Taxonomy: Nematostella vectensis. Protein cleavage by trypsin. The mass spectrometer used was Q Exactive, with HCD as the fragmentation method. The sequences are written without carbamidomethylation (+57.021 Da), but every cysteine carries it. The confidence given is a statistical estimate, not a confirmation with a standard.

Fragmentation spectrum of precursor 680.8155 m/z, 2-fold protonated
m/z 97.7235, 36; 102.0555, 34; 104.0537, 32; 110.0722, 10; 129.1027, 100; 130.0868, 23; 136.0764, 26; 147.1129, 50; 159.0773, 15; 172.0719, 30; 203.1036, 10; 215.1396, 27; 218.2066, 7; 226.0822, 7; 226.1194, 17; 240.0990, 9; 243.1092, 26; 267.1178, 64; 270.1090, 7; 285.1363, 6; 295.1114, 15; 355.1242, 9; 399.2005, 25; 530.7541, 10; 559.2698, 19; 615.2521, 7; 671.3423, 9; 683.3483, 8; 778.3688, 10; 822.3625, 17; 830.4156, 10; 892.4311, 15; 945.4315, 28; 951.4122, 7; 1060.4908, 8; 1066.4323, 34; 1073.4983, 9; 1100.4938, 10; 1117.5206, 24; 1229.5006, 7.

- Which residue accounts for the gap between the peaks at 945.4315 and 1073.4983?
  It works out to 128.0668, which fits glutamine (Q) (residue mass 128.0586).

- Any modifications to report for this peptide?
  No modification to report.

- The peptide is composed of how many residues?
  Residue count: 12.

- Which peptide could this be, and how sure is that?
  ASEQDFNAVHDK
Posterior probability: 0.99
Close rivals: none

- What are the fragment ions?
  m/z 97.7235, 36 unassigned; 102.0555, 34 Imm-E; 104.0537, 32 unassigned; 110.0722, 10 Imm-H; 129.1027, 100 y1-H2O; 130.0868, 23 y1-NH3; 136.0764, 26 unassigned; 147.1129, 50 y1; 159.0773, 15 b2; 172.0719, 30 unassigned; 203.1036, 10 unassigned; 215.1396, 27 unassigned; 218.2066, 7 unassigned; 226.0822, 7 unassigned; 226.1194, 17 unassigned; 240.0990, 9 unassigned; 243.1092, 26 unassigned; 267.1178, 64 unassigned; 270.1090, 7 b3-H2O; 285.1363, 6 unassigned; 295.1114, 15 unassigned; 355.1242, 9 unassigned; 399.2005, 25 y3; 530.7541, 10 unassigned; 559.2698, 19 unassigned; 615.2521, 7 unassigned; 671.3423, 9 unassigned; 683.3483, 8 y6; 778.3688, 10 unassigned; 822.3625, 17 unassigned; 830.4156, 10 y7; 892.4311, 15 unassigned; 945.4315, 28 y8; 951.4122, 7 unassigned; 1060.4908, 8 unassigned; 1066.4323, 34 unassigned; 1073.4983, 9 y9; 1100.4938, 10 unassigned; 1117.5206, 24 unassigned; 1229.5006, 7 unassigned.

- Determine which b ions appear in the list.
  b2.

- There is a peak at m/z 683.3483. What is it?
  m/z 683.3483 is assigned as y6, that is, the last 6 residues (NAVHDK), charge 1+.

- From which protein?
  Lysine--tRNA ligase (NEMVEDRAFT_v1g228574, A7RR97), residues 136 to 147.